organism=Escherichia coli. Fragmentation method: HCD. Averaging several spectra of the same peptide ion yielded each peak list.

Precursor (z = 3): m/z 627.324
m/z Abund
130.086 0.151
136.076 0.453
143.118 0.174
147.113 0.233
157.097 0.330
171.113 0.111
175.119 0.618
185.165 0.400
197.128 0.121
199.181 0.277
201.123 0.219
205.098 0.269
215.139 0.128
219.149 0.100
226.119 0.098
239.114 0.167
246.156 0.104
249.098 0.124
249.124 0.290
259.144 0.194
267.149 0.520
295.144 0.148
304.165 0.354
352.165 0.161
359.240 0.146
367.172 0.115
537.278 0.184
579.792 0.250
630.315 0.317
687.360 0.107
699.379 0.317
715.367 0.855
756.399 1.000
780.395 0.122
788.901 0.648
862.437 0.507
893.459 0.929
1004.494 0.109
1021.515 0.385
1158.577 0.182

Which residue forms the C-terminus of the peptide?
Residue: arginine (R).

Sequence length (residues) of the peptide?
It has 17 residues.

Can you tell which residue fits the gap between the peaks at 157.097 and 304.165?
The difference is 147.068, which corresponds to phenylalanine (F), residue mass 147.068.

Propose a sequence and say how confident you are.
GVFFGLTHQHGPNELAR (confidence 99%)

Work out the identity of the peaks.
756.399: y7; 893.459: y8; 715.367: y13++; 788.901: y14++; 175.119: y1; 267.149: int FF-CO; 862.437: y15++; 1021.515: y9; 304.165: b3; 157.097: b2; 699.379: y6; 630.315: y11++; 205.098: int FG; 579.792: y10++; 1158.577: y10; 143.118: int GL-CO; 239.114: int TH; 352.165: int FFG; 295.144: int FF; 359.240: y3; 215.139: int LT; 780.395: y14-NH3++; 197.128: int LT-H2O; 367.172: int THQ; 171.113: int GL; 1004.494: y9-NH3; 246.156: y2

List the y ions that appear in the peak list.
y1, y2, y3, y6, y7, y8, y9, y10, y11, y13, y14 and y15.

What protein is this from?
Xylulose kinase (xylB, P09099), residues 347 to 363.